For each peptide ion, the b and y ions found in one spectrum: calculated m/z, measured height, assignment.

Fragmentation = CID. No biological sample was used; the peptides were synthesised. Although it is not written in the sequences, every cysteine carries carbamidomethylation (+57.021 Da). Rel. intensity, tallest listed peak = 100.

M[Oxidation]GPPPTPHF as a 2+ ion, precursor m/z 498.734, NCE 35
166.086 [7%] [y1+];
205.064 [7%] [b2+];
251.126 [1%] [y4++];
302.117 [6%] [b3+];
303.145 [2%] [y2+];
348.179 [4%] [y6++];
396.706 [100%] [y7++];
399.170 [6%] [b4+];
400.198 [13%] [y3+];
416.195 [27%] [b8++];
425.216 [13%] [y8++];
597.270 [6%] [b6+];
598.298 [12%] [y5+];
694.323 [1%] [b7+];
695.351 [14%] [y6+];
792.404 [18%] [y7+];
831.382 [4%] [b8+];
849.425 [3%] [y8+]

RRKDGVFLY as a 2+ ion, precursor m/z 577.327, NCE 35
182.081 [4%] [y1+];
278.669 [26%] [b4++];
295.165 [7%] [y2+];
307.180 [1%] [b5++];
313.210 [9%] [b2+];
356.714 [5%] [b6++];
430.248 [21%] [b7++];
441.304 [15%] [b3+];
442.234 [14%] [y3+];
486.791 [100%] [b8++];
499.277 [2%] [y8++];
541.302 [10%] [y4+];
556.331 [56%] [b4+];
598.324 [3%] [y5+];
613.353 [2%] [b5+];
712.421 [3%] [b6+];
713.350 [2%] [y6+];
841.445 [6%] [y7+];
859.490 [2%] [b7+];
972.574 [4%] [b8+];
997.547 [2%] [y8+]

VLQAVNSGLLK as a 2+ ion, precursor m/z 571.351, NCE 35
213.160 [18%] [b2+];
259.171 [1%] [y5++];
260.197 [8%] [y2+];
316.192 [1%] [y6++];
341.218 [29%] [b3+];
365.727 [2%] [y7++];
373.281 [3%] [y3+];
401.245 [1%] [y8++];
412.255 [20%] [b4+];
430.302 [9%] [y4+];
465.274 [100%] [y9++];
511.324 [21%] [b5+];
517.334 [13%] [y5+];
521.816 [18%] [y10++];
625.367 [6%] [b6+];
631.377 [51%] [y6+];
712.399 [4%] [b7+];
730.446 [43%] [y7+];
769.420 [2%] [b8+];
801.483 [78%] [y8+];
882.504 [8%] [b9+];
929.541 [54%] [y9+];
995.588 [10%] [b10+];
1042.625 [1%] [y10+]

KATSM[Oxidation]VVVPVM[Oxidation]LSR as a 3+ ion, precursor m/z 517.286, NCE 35
175.119 [3%] [y1+];
188.121 [1%] [y3++];
200.139 [1%] [b2+];
262.151 [2%] [y2+];
268.131 [1%] [b5++];
301.187 [2%] [b3+];
311.173 [1%] [y5++];
317.665 [3%] [b6++];
359.699 [100%] [y6++];
367.199 [32%] [b7++];
375.235 [3%] [y3+];
388.219 [2%] [b4+];
409.234 [16%] [y7++];
416.733 [44%] [b8++];
465.260 [4%] [b9++];
508.302 [9%] [y9++];
522.270 [3%] [y4+];
535.254 [2%] [b5+];
588.312 [3%] [b11++];
621.339 [2%] [y5+];
634.323 [7%] [b6+];
644.854 [4%] [b12++];
688.370 [8%] [b13++];
711.378 [3%] [y13++];
718.392 [68%] [y6+];
733.391 [24%] [b7+];
817.460 [10%] [y7+];
832.460 [31%] [b8+];
916.528 [1%] [y8+];
929.512 [1%] [b9+];
1015.597 [1%] [y9+];
1028.581 [1%] [b10+]

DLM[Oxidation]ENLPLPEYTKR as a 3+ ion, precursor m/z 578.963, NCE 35
175.119 [1%] [y1+];
229.118 [8%] [b2+];
284.166 [1%] [y4++];
303.214 [1%] [y2+];
348.687 [1%] [y5++];
376.154 [14%] [b3+];
397.214 [29%] [y6++];
404.262 [1%] [y3+];
453.756 [2%] [y7++];
502.282 [34%] [y8++];
505.196 [6%] [b4+];
558.824 [19%] [y9++];
567.325 [30%] [y4+];
615.846 [29%] [y10++];
619.239 [4%] [b5+];
680.367 [92%] [y11++];
696.367 [1%] [y5+];
732.323 [11%] [b6+];
753.885 [100%] [y12++];
780.884 [1%] [b13++];
793.420 [11%] [y6+];
810.427 [1%] [y13++];
829.376 [1%] [b7+];
906.504 [1%] [y7+];
942.460 [2%] [b8+];
1003.557 [3%] [y8+];
1039.513 [1%] [b9+];
1116.641 [1%] [y9+];
1168.555 [1%] [b10+];
1432.667 [1%] [b12+]

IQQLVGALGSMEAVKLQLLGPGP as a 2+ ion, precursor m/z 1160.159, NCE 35
327.166 [8%] [y4+];
370.208 [4%] [b3+];
440.250 [12%] [y5+];
483.293 [4%] [b4+];
553.334 [26%] [y6+];
582.361 [12%] [b5+];
611.364 [9%] [y12++];
639.382 [13%] [b6+];
681.393 [13%] [y7+];
710.420 [18%] [b7+];
720.400 [10%] [y14++];
763.424 [10%] [b15++];
794.477 [28%] [y8+];
805.453 [9%] [y16++];
823.504 [21%] [b8+];
840.971 [18%] [y17++];
869.482 [15%] [y18++];
880.525 [26%] [b9+];
922.572 [100%] [y9+];
940.537 [30%] [b18++];
967.557 [21%] [b10+];
975.558 [29%] [y20++];
997.079 [27%] [b19++];
1021.640 [49%] [y10+];
1025.590 [36%] [b20++];
1039.588 [25%] [y21++];
1074.116 [21%] [b21++];
1092.678 [56%] [y11+];
1098.598 [46%] [b11+];
1102.627 [55%] [b22++];
1103.617 [65%] [y22++];
1221.720 [38%] [y12+];
1227.640 [14%] [b12+];
1298.677 [26%] [b13+];
1352.761 [18%] [y13+];
1397.746 [73%] [b14+];
1439.793 [15%] [y14+];
1496.814 [40%] [y15+];
1525.841 [17%] [b15+];
1609.898 [15%] [y16+];
1638.925 [18%] [b16+];
1680.935 [5%] [y17+];
1737.957 [16%] [y18+];
1766.983 [37%] [b17+];
1837.025 [5%] [y19+];
1880.067 [16%] [b18+];
1950.109 [7%] [y20+];
1993.151 [65%] [b19+]

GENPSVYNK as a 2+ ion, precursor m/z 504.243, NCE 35
147.113 [1%] [y1+];
187.071 [19%] [b2+];
261.156 [10%] [y2+];
262.147 [2%] [y4++];
301.114 [20%] [b3+];
305.663 [1%] [y5++];
354.190 [3%] [y6++];
398.167 [2%] [b4+];
411.211 [94%] [y7++];
424.219 [22%] [y3+];
475.733 [1%] [y8++];
485.199 [2%] [b5+];
523.287 [4%] [y4+];
584.267 [13%] [b6+];
610.320 [7%] [y5+];
707.372 [100%] [y6+];
747.331 [11%] [b7+];
821.415 [53%] [y7+];
861.374 [4%] [b8+]

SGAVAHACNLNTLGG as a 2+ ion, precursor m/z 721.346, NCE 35
216.098 [1%] [b3+];
246.145 [4%] [y3+];
315.166 [1%] [b4+];
347.193 [4%] [y4+];
386.203 [2%] [b5+];
461.235 [7%] [y5+];
491.232 [1%] [b10++];
523.262 [2%] [b6+];
548.254 [4%] [b11++];
564.267 [1%] [y11++];
574.320 [5%] [y6+];
594.299 [2%] [b7+];
598.777 [62%] [b12++];
613.801 [2%] [y12++];
649.320 [1%] [y13++];
655.320 [100%] [b13++];
677.830 [1%] [y14++];
683.830 [48%] [b14++];
688.362 [4%] [y7+];
754.330 [5%] [b8+];
848.393 [2%] [y8+];
868.373 [7%] [b9+];
919.430 [2%] [y9+];
981.457 [26%] [b10+];
1056.489 [2%] [y10+];
1095.500 [18%] [b11+];
1127.526 [4%] [y11+];
1196.548 [15%] [b12+];
1226.595 [1%] [y12+];
1309.632 [1%] [b13+]

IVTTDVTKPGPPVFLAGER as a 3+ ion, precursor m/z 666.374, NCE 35
213.160 [16%] [b2+];
273.156 [1%] [y5++];
304.162 [1%] [y2+];
314.207 [9%] [b3+];
346.690 [1%] [y6++];
361.183 [4%] [y3+];
396.224 [1%] [y7++];
415.255 [2%] [b4+];
429.750 [1%] [b8++];
432.220 [4%] [y4+];
444.751 [1%] [y8++];
478.277 [1%] [b9++];
493.277 [10%] [y9++];
521.788 [1%] [y10++];
530.282 [18%] [b5+];
545.304 [4%] [y5+];
570.314 [97%] [y11++];
629.350 [24%] [b6+];
634.362 [42%] [y12++];
653.374 [4%] [b13++];
684.885 [100%] [y13++];
692.373 [7%] [y6+];
726.909 [2%] [b14++];
730.398 [11%] [b7+];
734.420 [91%] [y14++];
783.451 [3%] [b15++];
791.933 [100%] [y15++];
818.969 [1%] [b16++];
842.457 [80%] [y16++];
858.493 [27%] [b8+];
888.494 [7%] [y8+];
912.001 [1%] [b18++];
955.546 [1%] [b9+];
985.547 [1%] [y9+];
1012.567 [3%] [b10+];
1042.568 [1%] [y10+];
1109.620 [1%] [b11+];
1139.621 [6%] [y11+];
1206.673 [1%] [b12+];
1305.741 [1%] [b13+];
1452.810 [1%] [b14+]

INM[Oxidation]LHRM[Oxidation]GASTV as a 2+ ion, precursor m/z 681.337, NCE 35
219.134 [2%] [y2+];
228.134 [5%] [b2+];
306.166 [2%] [y3+];
369.184 [1%] [y7++];
375.170 [21%] [b3+];
377.203 [1%] [y4+];
391.211 [1%] [b6++];
434.225 [2%] [y5+];
437.714 [4%] [y8++];
464.728 [7%] [b7++];
488.254 [12%] [b4+];
493.239 [13%] [b8++];
494.256 [3%] [y9++];
528.758 [100%] [b9++];
567.773 [30%] [y10++];
572.273 [72%] [b10++];
622.797 [55%] [b11++];
624.795 [21%] [y11++];
625.313 [56%] [b5+];
737.361 [71%] [y7+];
781.414 [28%] [b6+];
874.420 [58%] [y8+];
928.449 [10%] [b7+];
985.471 [3%] [b8+];
987.504 [20%] [y9+];
1056.508 [13%] [b9+];
1134.539 [3%] [y10+];
1143.540 [1%] [b10+];
1244.587 [1%] [b11+];
1248.582 [1%] [y11+]

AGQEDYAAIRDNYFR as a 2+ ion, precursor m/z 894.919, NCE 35
257.124 [1%] [b3+];
322.187 [1%] [y2+];
386.167 [1%] [b4+];
485.251 [2%] [y3+];
492.257 [1%] [y7++];
501.194 [1%] [b5+];
527.775 [1%] [y8++];
538.262 [1%] [b10++];
563.294 [2%] [y9++];
595.775 [1%] [b11++];
599.294 [36%] [y4+];
644.825 [100%] [y10++];
664.257 [1%] [b6+];
702.339 [14%] [y11++];
714.321 [7%] [y5+];
734.329 [1%] [b13++];
735.294 [1%] [b7+];
766.860 [1%] [y12++];
806.332 [2%] [b8+];
807.863 [1%] [b14++];
830.889 [1%] [y13++];
859.400 [1%] [y14++];
870.422 [1%] [y6+];
919.416 [1%] [b9+];
983.506 [1%] [y7+];
1054.543 [1%] [y8+];
1075.517 [4%] [b10+];
1125.580 [1%] [y9+];
1190.544 [35%] [b11+];
1288.643 [1%] [y10+];
1304.587 [2%] [b12+];
1403.670 [1%] [y11+];
1467.650 [2%] [b13+];
1532.713 [1%] [y12+];
1614.718 [5%] [b14+]

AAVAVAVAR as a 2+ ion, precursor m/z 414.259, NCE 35
143.081 [13%] [b2+];
175.119 [18%] [y1+];
242.150 [40%] [b3+];
246.156 [29%] [y2+];
258.169 [2%] [y5++];
293.687 [1%] [y6++];
313.187 [100%] [b4+];
343.221 [72%] [y7++];
345.224 [52%] [y3+];
483.293 [51%] [b6+];
515.330 [97%] [y5+];
582.361 [27%] [b7+];
586.367 [91%] [y6+];
653.398 [15%] [b8+];
685.436 [43%] [y7+];
756.473 [1%] [y8+]

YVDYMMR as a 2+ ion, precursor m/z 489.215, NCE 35
175.119 [1%] [y1+];
263.139 [26%] [b2+];
306.159 [3%] [y2+];
358.149 [1%] [y5++];
378.166 [6%] [b3+];
407.683 [1%] [y6++];
437.200 [6%] [y3+];
541.229 [2%] [b4+];
600.263 [8%] [y4+];
672.270 [2%] [b5+];
715.290 [100%] [y5+];
803.310 [1%] [b6+];
814.359 [3%] [y6+]